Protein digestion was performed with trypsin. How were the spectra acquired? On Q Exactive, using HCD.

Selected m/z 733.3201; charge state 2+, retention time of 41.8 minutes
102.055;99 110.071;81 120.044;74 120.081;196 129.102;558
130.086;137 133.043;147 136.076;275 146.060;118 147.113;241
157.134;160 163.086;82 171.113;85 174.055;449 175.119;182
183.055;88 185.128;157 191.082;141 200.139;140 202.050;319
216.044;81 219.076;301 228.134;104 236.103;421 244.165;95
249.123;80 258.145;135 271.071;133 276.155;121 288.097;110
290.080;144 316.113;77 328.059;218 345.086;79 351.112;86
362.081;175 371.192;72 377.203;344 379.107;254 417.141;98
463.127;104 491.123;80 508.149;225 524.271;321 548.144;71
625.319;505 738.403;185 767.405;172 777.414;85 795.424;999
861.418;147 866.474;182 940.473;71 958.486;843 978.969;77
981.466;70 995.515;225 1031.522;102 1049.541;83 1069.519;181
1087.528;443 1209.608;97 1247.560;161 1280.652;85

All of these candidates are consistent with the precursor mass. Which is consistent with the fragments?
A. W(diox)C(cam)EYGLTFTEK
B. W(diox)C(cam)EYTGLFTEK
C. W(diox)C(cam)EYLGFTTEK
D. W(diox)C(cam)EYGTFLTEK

A fits best. A count of matched b and y ions gives 12 for A, 10 for B, 10 for C and 10 for D.

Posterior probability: 90%
Explained peaks: imm(E) (102.055); imm(F) (120.081); y1-H2O (129.102); y1-NH3 (130.086); imm(C(cam)) (133.043); imm(Y) (136.076); y1 (147.113); int. GL (171.113); a1 (191.082); int. TF (249.123); y2-H2O (258.145); y2 (276.155); int. C(cam)E (290.080); a2 (351.112); y3 (377.203); b2 (379.107); b3 (508.149); y4 (524.271); y5 (625.319); y6 (738.403); y7-H2O (777.414); y7 (795.424); y8-H2O (940.473); y8 (958.486); y9-H2O (1069.519); y9 (1087.528); y10 (1247.560)